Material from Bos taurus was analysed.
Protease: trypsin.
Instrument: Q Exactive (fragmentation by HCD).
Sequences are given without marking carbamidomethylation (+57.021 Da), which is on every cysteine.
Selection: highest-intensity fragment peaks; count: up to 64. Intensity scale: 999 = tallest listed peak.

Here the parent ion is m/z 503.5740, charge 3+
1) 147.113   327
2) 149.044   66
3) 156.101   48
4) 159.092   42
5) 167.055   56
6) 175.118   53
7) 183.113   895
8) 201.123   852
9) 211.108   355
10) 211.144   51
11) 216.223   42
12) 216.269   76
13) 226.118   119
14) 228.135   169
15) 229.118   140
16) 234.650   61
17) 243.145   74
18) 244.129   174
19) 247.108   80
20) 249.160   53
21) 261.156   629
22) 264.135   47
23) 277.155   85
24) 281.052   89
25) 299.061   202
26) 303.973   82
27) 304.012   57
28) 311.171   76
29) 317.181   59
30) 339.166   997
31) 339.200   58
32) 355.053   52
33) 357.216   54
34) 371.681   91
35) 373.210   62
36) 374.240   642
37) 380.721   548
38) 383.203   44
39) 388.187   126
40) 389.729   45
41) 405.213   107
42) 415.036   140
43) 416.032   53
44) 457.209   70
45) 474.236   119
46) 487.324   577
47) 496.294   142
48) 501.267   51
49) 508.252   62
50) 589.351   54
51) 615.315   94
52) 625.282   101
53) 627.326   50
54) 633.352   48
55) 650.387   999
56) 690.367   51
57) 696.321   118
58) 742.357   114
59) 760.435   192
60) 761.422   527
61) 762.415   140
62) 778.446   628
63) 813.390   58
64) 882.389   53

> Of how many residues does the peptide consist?
A total of 13 residues.

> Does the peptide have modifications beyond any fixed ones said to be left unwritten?
No, none to report.

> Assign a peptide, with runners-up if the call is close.
PREIMDAAEDYAK 99%

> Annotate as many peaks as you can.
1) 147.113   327 [y1]
2) 149.044   66 [?]
3) 156.101   48 [?]
4) 159.092   42 [?]
5) 167.055   56 [?]
6) 175.118   53 [?]
7) 183.113   895 [?]
8) 201.123   852 [y2-17]
9) 211.108   355 [?]
10) 211.144   51 [?]
11) 216.223   42 [?]
12) 216.269   76 [?]
13) 226.118   119 [?]
14) 228.135   169 [?]
15) 229.118   140 [?]
16) 234.650   61 [?]
17) 243.145   74 [?]
18) 244.129   174 [?]
19) 247.108   80 [?]
20) 249.160   53 [?]
21) 261.156   629 [?]
22) 264.135   47 [?]
23) 277.155   85 [?]
24) 281.052   89 [?]
25) 299.061   202 [?]
26) 303.973   82 [?]
27) 304.012   57 [?]
28) 311.171   76 [?]
29) 317.181   59 [?]
30) 339.166   997 [?]
31) 339.200   58 [?]
32) 355.053   52 [?]
33) 357.216   54 [?]
34) 371.681   91 [b6(2+)]
35) 373.210   62 [?]
36) 374.240   642 [?]
37) 380.721   548 [?]
38) 383.203   44 [b3]
39) 388.187   126 [?]
40) 389.729   45 [?]
41) 405.213   107 [?]
42) 415.036   140 [?]
43) 416.032   53 [?]
44) 457.209   70 [?]
45) 474.236   119 [?]
46) 487.324   577 [?]
47) 496.294   142 [b4]
48) 501.267   51 [?]
49) 508.252   62 [?]
50) 589.351   54 [?]
51) 615.315   94 [?]
52) 625.282   101 [y5]
53) 627.326   50 [b5]
54) 633.352   48 [?]
55) 650.387   999 [?]
56) 690.367   51 [?]
57) 696.321   118 [y6]
58) 742.357   114 [b6]
59) 760.435   192 [?]
60) 761.422   527 [?]
61) 762.415   140 [?]
62) 778.446   628 [?]
63) 813.390   58 [b7]
64) 882.389   53 [y8]

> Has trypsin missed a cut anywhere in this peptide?
The count is 1, after R2.

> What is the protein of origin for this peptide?
Aspartate--tRNA ligase, cytoplasmic (DARS1, Q3SYZ4), residues 14 to 26.

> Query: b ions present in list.
b3, b4, b5, b6 and b7.